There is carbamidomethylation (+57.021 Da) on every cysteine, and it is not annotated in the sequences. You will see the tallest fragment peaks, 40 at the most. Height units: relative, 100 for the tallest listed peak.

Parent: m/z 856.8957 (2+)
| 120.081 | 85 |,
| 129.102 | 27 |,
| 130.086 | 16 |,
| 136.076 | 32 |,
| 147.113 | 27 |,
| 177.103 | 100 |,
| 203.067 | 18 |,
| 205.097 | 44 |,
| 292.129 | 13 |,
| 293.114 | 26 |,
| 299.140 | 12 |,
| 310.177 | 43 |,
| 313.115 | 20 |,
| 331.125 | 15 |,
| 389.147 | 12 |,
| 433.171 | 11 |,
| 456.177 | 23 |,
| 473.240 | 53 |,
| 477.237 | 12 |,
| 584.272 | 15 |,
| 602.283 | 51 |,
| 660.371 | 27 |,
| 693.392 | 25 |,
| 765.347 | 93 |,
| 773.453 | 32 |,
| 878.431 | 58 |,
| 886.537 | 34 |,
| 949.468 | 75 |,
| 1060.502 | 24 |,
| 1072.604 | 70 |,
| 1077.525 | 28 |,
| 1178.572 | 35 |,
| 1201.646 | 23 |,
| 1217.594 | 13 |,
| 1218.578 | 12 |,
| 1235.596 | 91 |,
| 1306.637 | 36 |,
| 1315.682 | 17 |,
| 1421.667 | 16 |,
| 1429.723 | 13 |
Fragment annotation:
- 120.08: imm. F
- 129.10: y1-H2O
- 130.09: y1-NH3
- 136.08: imm. Y
- 147.11: y1
- 177.10: a2
- 203.07: SD internal
- 205.10: b2
- 292.13: b3
- 293.11: YE internal
- 310.18: y2
- 331.13: SDAG internal
- 389.15: b4-H2O
- 456.18: YEY internal
- 473.24: y3
- 477.24: ALYE internal
- 584.27: y4-H2O
- 602.28: y4
- 765.35: y5
- 878.43: y6
- 949.47: y7
- 1060.50: y8-NH3
- 1077.53: y8
- 1178.57: y9
- 1217.59: y10-H2O
- 1218.58: y10-NH3
- 1235.60: y10
- 1306.64: y11
- 1421.67: y12
Suggested sequence: GFSDAGTQALYEYYK
Est. probability: 0.99
Modifications: none; Formula: C79H109N17O26; Calculated monoisotopic mass: 1711.7730 Da; Precursor error: +2.3 ppm; Share of listed intensity explained: 79%; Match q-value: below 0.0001

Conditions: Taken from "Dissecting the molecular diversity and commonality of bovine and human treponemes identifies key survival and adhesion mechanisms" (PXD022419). Sample conditions: organism: Treponema phagedenis; material: cell pellet. The proteins underwent trypsin digestion. Run on Q Exactive.